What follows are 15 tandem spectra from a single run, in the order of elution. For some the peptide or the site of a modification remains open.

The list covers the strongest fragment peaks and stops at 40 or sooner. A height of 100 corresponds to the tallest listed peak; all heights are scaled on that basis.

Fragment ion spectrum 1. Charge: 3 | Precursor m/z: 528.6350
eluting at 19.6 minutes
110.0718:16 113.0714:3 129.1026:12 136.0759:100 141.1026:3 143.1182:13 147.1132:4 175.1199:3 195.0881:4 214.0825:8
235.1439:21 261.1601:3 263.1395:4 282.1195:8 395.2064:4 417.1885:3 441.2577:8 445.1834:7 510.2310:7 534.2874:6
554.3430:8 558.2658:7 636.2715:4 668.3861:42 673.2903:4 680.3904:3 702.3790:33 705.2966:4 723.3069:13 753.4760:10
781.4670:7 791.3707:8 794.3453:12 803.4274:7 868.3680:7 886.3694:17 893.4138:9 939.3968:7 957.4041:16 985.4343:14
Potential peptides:
1. ARAAAINITPASTGAAK (prob. 90%)
Peak identities:
129.1026  y1-H2O
147.1132  y1
441.2577  b5
534.2874  y6
554.3430  b6
668.3861  b7
702.3790  y8
753.4760  a8
781.4670  b8
803.4274  y9

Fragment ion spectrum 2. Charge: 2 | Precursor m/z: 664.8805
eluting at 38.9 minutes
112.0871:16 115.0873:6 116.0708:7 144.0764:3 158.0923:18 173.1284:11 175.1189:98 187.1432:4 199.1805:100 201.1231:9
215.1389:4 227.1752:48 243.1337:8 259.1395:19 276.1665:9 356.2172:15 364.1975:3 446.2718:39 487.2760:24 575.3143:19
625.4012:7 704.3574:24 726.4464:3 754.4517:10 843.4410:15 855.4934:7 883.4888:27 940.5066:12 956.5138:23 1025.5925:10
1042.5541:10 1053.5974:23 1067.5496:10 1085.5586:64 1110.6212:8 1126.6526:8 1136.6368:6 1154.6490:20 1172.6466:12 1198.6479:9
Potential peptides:
1. LIELREEGLTR (prob. 99%)
Peak identities:
112.0871  R-NH3 immonium
158.0923  y1-NH3
175.1189  y1
187.1432  internal LT-CO
199.1805  a2
215.1389  internal LT
227.1752  b2
243.1337  internal IE
259.1395  y2-NH3
276.1665  y2
356.2172  b3
446.2718  y4
487.2760  y8 2+
575.3143  y5
625.4012  b5
704.3574  y6
726.4464  a6
754.4517  b6
855.4934  a7
883.4888  b7
940.5066  b8
956.5138  y8-NH3
1025.5925  a9
1053.5974  b9
1085.5586  y9-NH3
1126.6526  a10
1136.6368  b10-H2O
1154.6490  b10
1198.6479  y10-NH3

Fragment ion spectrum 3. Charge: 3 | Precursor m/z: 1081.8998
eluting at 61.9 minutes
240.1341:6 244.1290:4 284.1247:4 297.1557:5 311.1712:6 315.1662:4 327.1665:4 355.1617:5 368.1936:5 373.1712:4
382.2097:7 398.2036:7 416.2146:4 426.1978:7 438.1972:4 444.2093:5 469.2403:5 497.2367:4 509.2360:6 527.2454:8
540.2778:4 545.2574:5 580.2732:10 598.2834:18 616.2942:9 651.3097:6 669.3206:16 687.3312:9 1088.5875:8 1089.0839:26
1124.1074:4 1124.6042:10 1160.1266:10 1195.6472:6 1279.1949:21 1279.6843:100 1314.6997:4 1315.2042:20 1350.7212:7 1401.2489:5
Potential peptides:
1. AAETATAAPAAAAPAAPAPLEVSPLRGTTQPMSR (prob. 60%)
Peak identities:
240.1341  internal AAP
244.1290  a3
311.1712  internal AAPA
315.1662  internal ATAA
327.1665  internal TQP
355.1617  b4-H2O
373.1712  b4
382.2097  internal PAAAA
416.2146  a5
426.1978  b5-H2O
444.2093  b5
527.2454  b6-H2O
545.2574  b6
598.2834  b7-H2O
616.2942  b7
669.3206  b8-H2O
687.3312  b8
1088.5875  y21 2+
1124.1074  y22 2+
1124.6042  y22 2+ M+1
1314.6997  y27 2+

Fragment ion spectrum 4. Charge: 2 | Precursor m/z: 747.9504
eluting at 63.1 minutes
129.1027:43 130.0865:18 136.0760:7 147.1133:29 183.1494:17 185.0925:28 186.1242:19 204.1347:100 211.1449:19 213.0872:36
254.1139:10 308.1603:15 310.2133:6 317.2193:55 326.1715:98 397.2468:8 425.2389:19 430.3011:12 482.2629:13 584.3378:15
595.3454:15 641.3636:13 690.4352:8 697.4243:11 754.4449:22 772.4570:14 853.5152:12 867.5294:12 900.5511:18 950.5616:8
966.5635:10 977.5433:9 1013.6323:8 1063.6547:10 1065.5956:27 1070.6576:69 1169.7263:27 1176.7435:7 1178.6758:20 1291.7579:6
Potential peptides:
1. DPLVGLKENVIIGK (prob. 99%)
Peak identities:
129.1027  y1-H2O
130.0865  y1-NH3
147.1133  y1
183.1494  internal PL-CO
185.0925  a2
186.1242  y2-H2O
204.1347  y2
211.1449  internal PL
213.0872  b2
308.1603  b3-H2O
310.2133  internal PLV
317.2193  y3
326.1715  b3
397.2468  a4
425.2389  b4
430.3011  y4
482.2629  b5
595.3454  b6
690.4352  y13 2+
754.4449  y7-H2O
772.4570  y7
900.5511  y8
1013.6323  y9
1065.5956  b10
1070.6576  y10
1169.7263  y11
1178.6758  b11
1291.7579  b12

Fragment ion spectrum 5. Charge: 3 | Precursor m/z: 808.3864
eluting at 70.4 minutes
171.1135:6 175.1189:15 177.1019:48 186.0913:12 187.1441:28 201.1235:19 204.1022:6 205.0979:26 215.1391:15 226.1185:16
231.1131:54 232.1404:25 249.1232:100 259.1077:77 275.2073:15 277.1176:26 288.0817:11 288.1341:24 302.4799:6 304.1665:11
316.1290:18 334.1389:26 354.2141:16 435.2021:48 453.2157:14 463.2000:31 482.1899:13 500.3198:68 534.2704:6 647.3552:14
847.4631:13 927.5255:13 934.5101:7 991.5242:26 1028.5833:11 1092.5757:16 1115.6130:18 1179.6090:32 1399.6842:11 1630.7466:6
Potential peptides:
1. EFGFVTLDDGYSTGSSIM(+15.99)PQKK (prob. 99%)
Peak identities:
177.1019  internal FG-CO
187.1441  internal TL-CO
201.1235  internal VT
205.0979  internal FG
215.1391  internal TL
226.1185  internal PQ
249.1232  a2
259.1077  b2-H2O
275.2073  y2
277.1176  b2
288.0817  internal DDG
304.1665  internal GFV
316.1290  b3-H2O
334.1389  b3
354.2141  internal PQK
463.2000  b4-H2O
500.3198  y4
647.3552  y5
847.4631  y7
927.5255  y9-CH4SO
934.5101  y8
991.5242  y9
1092.5757  y10
1115.6130  y11-CH4SO
1179.6090  y11
1399.6842  y13

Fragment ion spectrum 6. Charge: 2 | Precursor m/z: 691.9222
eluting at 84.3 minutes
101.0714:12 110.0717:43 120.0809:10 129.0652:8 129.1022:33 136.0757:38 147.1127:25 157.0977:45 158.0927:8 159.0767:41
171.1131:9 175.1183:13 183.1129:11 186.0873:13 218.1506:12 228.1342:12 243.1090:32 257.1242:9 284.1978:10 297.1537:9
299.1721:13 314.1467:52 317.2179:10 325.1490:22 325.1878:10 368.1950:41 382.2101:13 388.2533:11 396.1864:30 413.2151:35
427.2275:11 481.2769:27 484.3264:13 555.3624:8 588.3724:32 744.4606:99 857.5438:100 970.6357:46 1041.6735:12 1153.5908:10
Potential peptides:
1. VGANAILGVSLAVAK (prob. 99%)
Peak identities:
101.0714  internal GA-CO
129.0652  internal GA
129.1022  a2
147.1127  y1
157.0977  b2
158.0927  internal AN-CO
171.1131  internal LG
186.0873  internal AN
218.1506  y2
228.1342  b3
243.1090  internal GAN
257.1242  internal ANA
284.1978  internal ILG
299.1721  internal NAI
314.1467  internal GANA
317.2179  y3
325.1490  b4-NH3
388.2533  y4
396.1864  b5-NH3
413.2151  b5
588.3724  y6
744.4606  y8
857.5438  y9
970.6357  y10
1041.6735  y11

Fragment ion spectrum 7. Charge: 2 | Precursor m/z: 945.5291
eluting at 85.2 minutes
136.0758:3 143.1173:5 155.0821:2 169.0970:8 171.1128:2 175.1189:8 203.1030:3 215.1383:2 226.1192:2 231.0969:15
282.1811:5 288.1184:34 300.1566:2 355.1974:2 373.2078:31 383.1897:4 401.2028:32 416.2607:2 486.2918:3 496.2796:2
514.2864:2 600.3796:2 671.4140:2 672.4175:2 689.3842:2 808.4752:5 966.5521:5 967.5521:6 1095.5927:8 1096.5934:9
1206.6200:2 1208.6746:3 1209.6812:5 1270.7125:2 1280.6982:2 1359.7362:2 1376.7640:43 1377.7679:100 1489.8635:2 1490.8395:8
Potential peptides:
1. TEGIIPAIESAHALAGALR (prob. 99%)
Peak identities:
143.1173  internal GI-CO
169.0970  internal PA
171.1128  internal GI
175.1189  y1
203.1030  a2
231.0969  b2
282.1811  internal IPA
288.1184  b3
300.1566  internal EGI
373.2078  a4
383.1897  b4-H2O
401.2028  b4
416.2607  y4
486.2918  a5
496.2796  b5-H2O
514.2864  b5
600.3796  y6
671.4140  y7
808.4752  y8
966.5521  y10
967.5521  y10 M+1
1095.5927  y11
1096.5934  y11 M+1
1208.6746  y12
1359.7362  y14-NH3
1376.7640  y14

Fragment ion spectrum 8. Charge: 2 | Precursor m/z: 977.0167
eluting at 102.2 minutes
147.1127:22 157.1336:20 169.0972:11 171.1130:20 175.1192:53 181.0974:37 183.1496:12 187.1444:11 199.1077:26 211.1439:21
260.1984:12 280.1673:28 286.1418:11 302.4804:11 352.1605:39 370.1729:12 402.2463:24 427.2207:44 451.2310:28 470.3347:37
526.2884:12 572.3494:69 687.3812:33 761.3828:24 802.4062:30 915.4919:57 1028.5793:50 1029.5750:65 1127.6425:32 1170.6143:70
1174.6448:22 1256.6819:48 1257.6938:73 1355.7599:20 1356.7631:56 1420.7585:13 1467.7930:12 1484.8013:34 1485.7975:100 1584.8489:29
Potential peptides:
1. GNPTVEVEVLLDDGIVQR (prob. 99%)
Peak identities:
171.1130  internal GI
175.1192  y1
181.0974  internal PT-H2O
199.1077  internal PT
286.1418  internal DGI
352.1605  b4-H2O
370.1729  b4
402.2463  y3
427.2207  internal PTVE
451.2310  b5-H2O
526.2884  internal PTVEV
572.3494  y5
687.3812  y6
802.4062  y7
915.4919  y8
1028.5793  y9
1127.6425  y10
1256.6819  y11
1257.6938  y11 M+1
1355.7599  y12
1484.8013  y13

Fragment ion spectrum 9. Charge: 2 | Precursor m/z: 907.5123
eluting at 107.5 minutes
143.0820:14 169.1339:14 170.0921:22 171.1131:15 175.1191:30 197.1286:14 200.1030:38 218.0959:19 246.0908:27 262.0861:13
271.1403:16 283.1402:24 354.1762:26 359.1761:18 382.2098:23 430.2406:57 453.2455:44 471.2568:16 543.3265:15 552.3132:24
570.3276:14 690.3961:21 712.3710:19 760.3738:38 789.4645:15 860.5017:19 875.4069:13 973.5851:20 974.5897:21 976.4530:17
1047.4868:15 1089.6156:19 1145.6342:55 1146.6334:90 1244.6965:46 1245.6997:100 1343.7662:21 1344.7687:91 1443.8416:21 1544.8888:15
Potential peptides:
1. AAGATVVVGDLAVFLPASR (prob. 99%)
Peak identities:
143.0820  b2
171.1131  internal AV
175.1191  y1
200.1030  b3
271.1403  b4
354.1762  b5-H2O
430.2406  y4
453.2455  b6-H2O
471.2568  b6
543.3265  y5
552.3132  b7-H2O
570.3276  b7
690.3961  y6
789.4645  y7
860.5017  y8
973.5851  y9
974.5897  y9 M+1
1145.6342  y11
1244.6965  y12
1343.7662  y13
Probable co-eluting peptide: NMITGAAQM(+15.99)DGAILVVAATDGPMAQTR, charge 3, m/z 907.11; its peaks: b2 246.0908, b3 359.1761, y7 760.3738, y8 875.4069, y9 976.4530, y10 1047.4868

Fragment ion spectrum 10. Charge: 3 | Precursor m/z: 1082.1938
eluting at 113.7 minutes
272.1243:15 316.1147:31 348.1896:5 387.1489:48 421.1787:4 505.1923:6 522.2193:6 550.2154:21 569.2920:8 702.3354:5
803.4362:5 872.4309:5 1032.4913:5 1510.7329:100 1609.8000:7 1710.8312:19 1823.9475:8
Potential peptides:
1. DAEAYLGDTVTDAVITVPAYFNDAERQATK (prob. 90%)
Peak identities:
272.1243  internal AEA
316.1147  b3
348.1896  internal AYL
387.1489  b4
522.2193  a5
550.2154  b5
803.4362  y7
1032.4913  y9
1510.7329  y13
1609.8000  y14
1710.8312  y15
1823.9475  y16

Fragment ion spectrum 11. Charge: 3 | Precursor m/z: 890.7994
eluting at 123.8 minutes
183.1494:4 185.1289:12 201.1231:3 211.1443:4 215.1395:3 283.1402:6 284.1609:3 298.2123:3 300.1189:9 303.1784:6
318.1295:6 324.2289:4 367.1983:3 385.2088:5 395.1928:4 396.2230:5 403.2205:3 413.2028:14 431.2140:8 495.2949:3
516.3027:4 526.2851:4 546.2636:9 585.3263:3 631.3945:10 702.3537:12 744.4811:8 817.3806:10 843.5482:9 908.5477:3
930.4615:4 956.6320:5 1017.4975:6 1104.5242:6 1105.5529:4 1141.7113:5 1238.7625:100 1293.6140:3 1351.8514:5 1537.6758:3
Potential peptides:
1. ALLTDAPILLLDESTSSLDGVNEQR (prob. 90%)
Peak identities:
185.1289  b2
298.2123  b3
303.1784  y2
324.2289  internal PIL
385.2088  internal LDGV
546.2636  y4
585.3263  b6
702.3537  y6
817.3806  y7
908.5477  b9
930.4615  y8
1017.4975  y9
1104.5242  y10
Probable co-eluting peptide: ETSLLPGQLVLPLFVR, charge 2, m/z 891.53; its peaks: b3 318.1295, b4 431.2140, y5 631.3945, y6 744.4811, y7 843.5482, y8 956.6320, y10 1141.7113, y11 1238.7625, y12 1351.8514

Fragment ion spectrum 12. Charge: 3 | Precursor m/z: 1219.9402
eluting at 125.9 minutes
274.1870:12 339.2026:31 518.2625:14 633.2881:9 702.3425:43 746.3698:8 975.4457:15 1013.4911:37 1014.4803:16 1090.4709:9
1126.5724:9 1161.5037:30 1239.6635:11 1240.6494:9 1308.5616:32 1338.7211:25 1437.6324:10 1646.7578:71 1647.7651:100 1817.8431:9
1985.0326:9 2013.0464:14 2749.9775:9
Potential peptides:
1. LRDTTDPVDLLVNNAGFGLPLQFADNDIDDEVR (prob. 90%)
Peak identities:
274.1870  y2
339.2026  internal PLQ
518.2625  y4
633.2881  y5
702.3425  b6
746.3698  y6
975.4457  y8
1013.4911  b9
1090.4709  y9
1126.5724  b10
1161.5037  y10
1239.6635  b11
1240.6494  b23-NH3 2+
1308.5616  y11
1338.7211  b12
1646.7578  y14
1647.7651  y14 M+1

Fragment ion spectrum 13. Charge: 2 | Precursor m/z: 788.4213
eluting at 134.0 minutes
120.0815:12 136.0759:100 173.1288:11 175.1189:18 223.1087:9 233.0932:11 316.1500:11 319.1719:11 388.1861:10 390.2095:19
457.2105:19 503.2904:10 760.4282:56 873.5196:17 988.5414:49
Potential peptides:
1. (-17.03)-QLYSLDLGSLIAGSR (prob. 99%)
Peak identities:
136.0759  Y immonium
175.1189  y1
316.1500  internal SLD
319.1719  y3
388.1861  b3
390.2095  y4
457.2105  b4-H2O
503.2904  y5
760.4282  y8
873.5196  y9
988.5414  y10

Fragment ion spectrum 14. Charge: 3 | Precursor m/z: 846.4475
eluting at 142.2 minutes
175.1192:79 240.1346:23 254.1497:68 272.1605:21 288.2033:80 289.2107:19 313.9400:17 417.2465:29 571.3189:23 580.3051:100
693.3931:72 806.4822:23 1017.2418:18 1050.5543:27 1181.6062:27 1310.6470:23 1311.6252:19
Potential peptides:
1. ATVLIETLPAAFEMDEILYELR (prob. 90%)
Peak identities:
175.1192  y1
240.1346  internal PAA
254.1497  b3-H2O
272.1605  b3
288.2033  y2
417.2465  y3
580.3051  y4
693.3931  y5
806.4822  y6
1050.5543  y8
1181.6062  y9
1310.6470  y10

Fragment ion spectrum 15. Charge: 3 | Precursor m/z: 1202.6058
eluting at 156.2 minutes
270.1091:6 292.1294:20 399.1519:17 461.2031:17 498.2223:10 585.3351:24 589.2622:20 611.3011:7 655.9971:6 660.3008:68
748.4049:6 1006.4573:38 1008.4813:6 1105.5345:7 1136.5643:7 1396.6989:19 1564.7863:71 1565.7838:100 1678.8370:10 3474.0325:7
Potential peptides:
1. (-17.03)-QSVYQAFQAVVNPGDEVLLPAPYWTTYPEAIR (prob. 90%)
Peak identities:
270.1091  internal PGD
292.1294  internal YQ
399.1519  internal PGDE
461.2031  b4
498.2223  internal PGDEV
585.3351  y5
589.2622  b5
611.3011  internal PGDEVL
660.3008  b6
748.4049  y6
1006.4573  b9
1105.5345  b10
1136.5643  y9
1396.6989  y11
1564.7863  y13
1565.7838  y13 M+1

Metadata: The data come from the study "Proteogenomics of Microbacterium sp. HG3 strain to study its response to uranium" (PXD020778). Organism: Microbacterium sp. Conditions of this sample: strain: HG3. Proteolysis: trypsin. Acquisition was done on Q Exactive HF.